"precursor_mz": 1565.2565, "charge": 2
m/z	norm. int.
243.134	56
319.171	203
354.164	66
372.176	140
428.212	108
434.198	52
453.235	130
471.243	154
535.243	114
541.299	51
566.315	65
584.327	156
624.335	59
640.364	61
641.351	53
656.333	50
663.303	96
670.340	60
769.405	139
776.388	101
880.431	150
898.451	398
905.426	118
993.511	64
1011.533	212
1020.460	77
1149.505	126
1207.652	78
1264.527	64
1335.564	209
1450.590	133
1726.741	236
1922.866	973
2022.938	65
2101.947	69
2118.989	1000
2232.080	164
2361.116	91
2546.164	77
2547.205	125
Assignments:
m/z 243.13: b2
m/z 319.17: y3
m/z 354.16: b3-H2O
m/z 372.18: b3
m/z 428.21: internal-LGQE
m/z 434.20: y4
m/z 453.24: b4-H2O
m/z 471.24: b4
m/z 535.24: y5
m/z 566.32: b5-H2O
m/z 584.33: b5
m/z 641.35: b6
m/z 663.30: y6
m/z 769.41: b7
m/z 776.39: y7
m/z 880.43: b8-H2O
m/z 898.45: b8
m/z 905.43: y8
m/z 993.51: b9-H2O
m/z 1011.53: b9
m/z 1020.46: y9
m/z 1149.51: y10
m/z 1207.65: b11
m/z 1264.53: y11
m/z 1335.56: y12
m/z 1450.59: y13
m/z 1726.74: y15
m/z 1922.87: y17
m/z 2101.95: y19-NH3
m/z 2118.99: y19
m/z 2232.08: y20
m/z 2361.12: y21
m/z 2546.16: y23
Best match: ELEVLGQELPVPVYLDADEDELQTDGSR, probability 0.99
Monoisotopic mass: 3128.5037 Da
Mass error: -1.7 ppm
Backbone bonds with an ion: 21 of 27
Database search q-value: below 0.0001
Stretches of unproven order: E1-L2, P10-V11, P12-V13, Y14-L15, G26-R28

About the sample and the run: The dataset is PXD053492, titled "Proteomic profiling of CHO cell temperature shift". Taxon: Cricetulus griseus. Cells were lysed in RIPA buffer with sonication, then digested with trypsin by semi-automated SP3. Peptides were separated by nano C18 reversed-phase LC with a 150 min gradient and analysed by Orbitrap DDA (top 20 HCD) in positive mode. Recorded for this sample: strain: CHO-K1 (monoclonal antibody producing); material: cells; medium: SFM-II; treatment: 37 °C (no shift). Enzymatic digestion was performed using trypsin. Setup: Orbitrap Eclipse, HCD.